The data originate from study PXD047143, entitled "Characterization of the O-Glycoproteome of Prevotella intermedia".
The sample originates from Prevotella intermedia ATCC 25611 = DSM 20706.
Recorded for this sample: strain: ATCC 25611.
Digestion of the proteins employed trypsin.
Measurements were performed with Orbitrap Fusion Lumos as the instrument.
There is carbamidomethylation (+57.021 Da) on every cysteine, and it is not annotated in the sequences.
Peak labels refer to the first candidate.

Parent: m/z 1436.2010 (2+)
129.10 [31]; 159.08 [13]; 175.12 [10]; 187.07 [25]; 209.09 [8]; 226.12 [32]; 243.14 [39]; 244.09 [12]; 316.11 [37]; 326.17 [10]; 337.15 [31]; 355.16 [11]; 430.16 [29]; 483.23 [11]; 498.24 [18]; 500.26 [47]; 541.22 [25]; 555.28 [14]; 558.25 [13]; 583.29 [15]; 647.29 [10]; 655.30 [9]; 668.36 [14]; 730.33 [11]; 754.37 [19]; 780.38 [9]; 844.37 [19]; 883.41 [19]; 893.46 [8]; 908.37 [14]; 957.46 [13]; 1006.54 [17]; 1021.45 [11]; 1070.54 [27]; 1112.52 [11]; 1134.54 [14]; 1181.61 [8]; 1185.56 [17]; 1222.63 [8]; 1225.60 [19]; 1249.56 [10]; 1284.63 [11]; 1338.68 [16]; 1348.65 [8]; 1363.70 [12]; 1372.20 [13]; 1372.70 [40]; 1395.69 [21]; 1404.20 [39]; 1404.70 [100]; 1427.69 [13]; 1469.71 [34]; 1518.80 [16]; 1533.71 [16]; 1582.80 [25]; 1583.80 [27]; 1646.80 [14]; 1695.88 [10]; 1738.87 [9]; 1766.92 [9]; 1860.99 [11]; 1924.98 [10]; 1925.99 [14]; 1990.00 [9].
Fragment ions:
1404.70,prec-CH4SO 2+ iso1
500.26,y4
1404.20,prec-CH4SO 2+
316.11,b3
1469.71,y13-CH4SO
430.16,b4
1070.54,y9-CH4SO
1583.80,y14-CH4SO iso1
187.07,b2
541.22,b5-NH3
1582.80,y14-CH4SO
883.41,b8
844.37,y7-CH4SO
1225.60,b12
754.37,b7
1185.56,y10-CH4SO
1338.68,b13
1533.71,y13
583.29,y5-CH4SO
1134.54,y9
555.28,int. PVEGTA
1925.99,y18-CH4SO iso1
908.37,y7
1646.80,y14
1427.69,prec-NH3 2+
159.08,a2
957.46,y8-CH4SO
558.25,b5
1284.63,y11-CH4SO
1021.45,y8
1112.52,b11
730.33,y6-CH4SO
483.23,y4-NH3
326.17,int. PVE
1249.56,y10
1695.88,y15-CH4SO
175.12,y1
1924.98,y18-CH4SO
647.29,y5
1766.92,y16-CH4SO
655.30,b6
What it could be:
- DAENKPVEGTAILGQVDILNM[Oxidation]M[Oxidation]PNNR (confidence 99%)
Modified residues: oxidation on M21 and oxidation on M22; Theoretical neutral mass: 2870.3902 Da; Precursor mass error: -1.0 ppm; Intensity explained: 68%; Bond coverage: 17 of 25; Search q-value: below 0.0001; Observed mass: 2870.387 Da